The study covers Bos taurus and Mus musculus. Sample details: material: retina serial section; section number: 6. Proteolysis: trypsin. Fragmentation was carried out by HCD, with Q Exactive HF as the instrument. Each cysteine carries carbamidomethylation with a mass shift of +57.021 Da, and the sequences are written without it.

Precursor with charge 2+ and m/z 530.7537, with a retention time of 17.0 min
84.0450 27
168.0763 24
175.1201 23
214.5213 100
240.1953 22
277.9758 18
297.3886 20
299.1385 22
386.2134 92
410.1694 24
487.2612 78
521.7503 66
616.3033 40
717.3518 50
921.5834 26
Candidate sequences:
* QGSATETPGGR (confidence 99%)
Modifications: none
Monoisotopic mass: 1059.4945 Da
Protein: LBH domain containing 1 (Lbhd1, A0A087WPA0)
Position in protein: 190-200
Species: Mus musculus
Measured neutral mass: 1059.493 Da
Order not shown by the fragments: Q1-A4, P8-G10
Assignments:
| m/z | ion |
|---|---|
| 84.0450 | Imm-E-18 |
| 168.0763 | b2-18 |
| 175.1201 | y1 |
| 386.2134 | y4 |
| 487.2612 | y5 |
| 521.7503 | prec-18^2 |
| 616.3033 | y6 |
| 717.3518 | y7 |